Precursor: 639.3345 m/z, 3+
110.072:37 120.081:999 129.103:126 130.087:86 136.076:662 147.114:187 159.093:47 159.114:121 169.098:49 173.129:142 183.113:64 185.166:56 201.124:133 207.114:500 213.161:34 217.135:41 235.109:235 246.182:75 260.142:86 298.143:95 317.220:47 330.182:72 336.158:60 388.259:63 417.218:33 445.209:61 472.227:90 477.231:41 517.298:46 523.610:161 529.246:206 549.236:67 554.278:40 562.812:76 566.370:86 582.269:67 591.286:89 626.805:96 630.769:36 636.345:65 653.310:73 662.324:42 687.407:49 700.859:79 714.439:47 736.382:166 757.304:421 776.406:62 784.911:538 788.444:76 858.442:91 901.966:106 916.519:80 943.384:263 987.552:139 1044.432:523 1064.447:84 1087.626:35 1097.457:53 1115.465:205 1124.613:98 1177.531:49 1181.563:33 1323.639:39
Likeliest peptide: ISFPAEFHAQTAVEAAVK
ID confidence: 0.99
Mods: none
Theoretical neutral mass: 1914.9840 Da
Precursor mass error: -1.2 ppm
Matched intensity: 58%
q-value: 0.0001
Protein's organism: Saccharomyces cerevisiae
Order not shown by the fragments: Q10-T11, A12-V13
Assignments:
120.08 immonium F
784.91 y(15)^2
207.11 int SF-28
235.11 int SF
147.11 y(1)
736.38 y(14)^2
523.61 y(15)^3
173.13 a(2)
987.55 y(10)
201.12 b(2)
129.10 y(1)-18
159.11 y(3)^2
901.97 y(17)^2
1124.61 y(11)
298.14 int PAE
858.44 y(16)^2
130.09 y(1)-17
916.52 y(9)
700.86 y(13)^2
562.81 y(11)^2
246.18 y(2)
653.31 int PAEFHA
330.18 b(3)-18
582.27 int PAEFH
636.35 y(12)^2
183.11 b(2)-18
388.26 y(4)
776.41 y(15)-17^2
445.21 int FPAE
687.41 y(7)
169.10 int PA
317.22 y(3)
517.30 y(5)
110.07 immonium H

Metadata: The sample comes from Saccharomyces cerevisiae. Sample details: material: mitochondria; method: Orbitrap Exploris 480, DDA positive mode. Proteins were subjected to digestion with trypsin.